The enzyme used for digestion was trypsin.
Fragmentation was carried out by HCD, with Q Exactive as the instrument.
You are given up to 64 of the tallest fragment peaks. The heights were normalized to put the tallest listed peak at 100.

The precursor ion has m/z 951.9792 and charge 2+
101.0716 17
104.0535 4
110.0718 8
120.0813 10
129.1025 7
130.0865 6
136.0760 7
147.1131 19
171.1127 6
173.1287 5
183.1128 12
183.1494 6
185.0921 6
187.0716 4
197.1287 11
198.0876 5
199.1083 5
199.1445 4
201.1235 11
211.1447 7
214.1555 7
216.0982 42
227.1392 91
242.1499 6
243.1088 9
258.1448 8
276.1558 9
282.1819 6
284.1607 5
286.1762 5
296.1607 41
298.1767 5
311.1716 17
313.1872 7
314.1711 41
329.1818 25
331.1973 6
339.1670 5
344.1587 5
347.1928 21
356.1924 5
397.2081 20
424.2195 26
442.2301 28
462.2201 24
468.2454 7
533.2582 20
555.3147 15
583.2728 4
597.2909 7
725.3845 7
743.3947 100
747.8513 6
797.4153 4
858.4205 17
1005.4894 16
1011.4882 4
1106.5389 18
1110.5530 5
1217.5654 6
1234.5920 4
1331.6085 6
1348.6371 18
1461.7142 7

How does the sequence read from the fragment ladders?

The precursor, m/z 951.9792 with charge state 2+, has neutral mass 1901.944 Da.

y ladder, read from the C-terminal end, beginning with water plus a proton (19.018):
y1 147.1131: +128.0953 = K
y2 276.1558: +129.0427 = E
y3 347.1928: +71.0370 = A
y4 462.2201: +115.0273 = D
y5 533.2582: +71.0381 = A
y7 743.3947: +210.1365 = a mass that would fit L/I + P
y8 858.4205: +115.0258 = D
y9 1005.4894: +147.0689 = F
y10 1106.5389: +101.0495 = T
y11 1234.5920: +128.0531 = Q
y12 1348.6371: +114.0451 = N
y13 1461.7142: +113.0771 = L/I
Taking the last y ion from MH+ leaves 441.24 = a gap (residues unknown)

b series | from N-terminus | start H+ (1.007):
b? 227.1392: +226.1319 = a gap (residues unknown)
b? 314.1711: +87.0319 = S
b? 442.2301: +128.0590 = Q
b? 555.3147: +113.0846 = L/I
b? 797.4153: +242.1006 = a mass that would fit N + Q

Combined: <226.1319>SQLNQTFD<210.1365>ADAEK. These steps give only the mass of each gap. Leu and Ile weigh the same, so both are written L.

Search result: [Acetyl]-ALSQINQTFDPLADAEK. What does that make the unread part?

- [Acetyl]-AL: calculated 226.132, observed 226.1319
- PL: calculated 210.137, observed 210.1365
The peptide's calculated mass is 1901.937 Da.

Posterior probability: 99%
Fragment assignments:
147.1131  y1+
276.1558  y2+
347.1928  y3+
462.2201  y4+
533.2582  y5+
743.3947  y7+
858.4205  y8+
1005.4894  y9+
1106.5389  y10+
1234.5920  y11+
1348.6371  y12+
1461.7142  y13+
227.1392  b2+
314.1711  b3+
442.2301  b4+
555.3147  b5+
797.4153  b7+
129.1025  y1-H2O+
130.0865  y1-NH3+
258.1448  y2-H2O+
329.1818  y3-H2O+
725.3845  y7-H2O+
1217.5654  y11-NH3+
1331.6085  y12-NH3+
296.1607  b3-H2O+
424.2195  b4-H2O+
199.1445  a2+
286.1762  a3+
173.1287  internal-LS-CO
183.1128  internal-LS-H2O
183.1494  internal-PL-CO
187.0716  internal-AD
198.0876  internal-SQ-H2O
201.1235  internal-LS
211.1447  internal-PL
214.1555  internal-QI-CO
216.0982  internal-SQ
242.1499  internal-QI
243.1088  internal-NQ
282.1819  internal-PLA
344.1587  internal-NQT
356.1924  internal-QIN
397.2081  internal-DPLA
468.2454  internal-PLADA
597.2909  internal-PLADAE
101.0716  imm Q
120.0813  imm F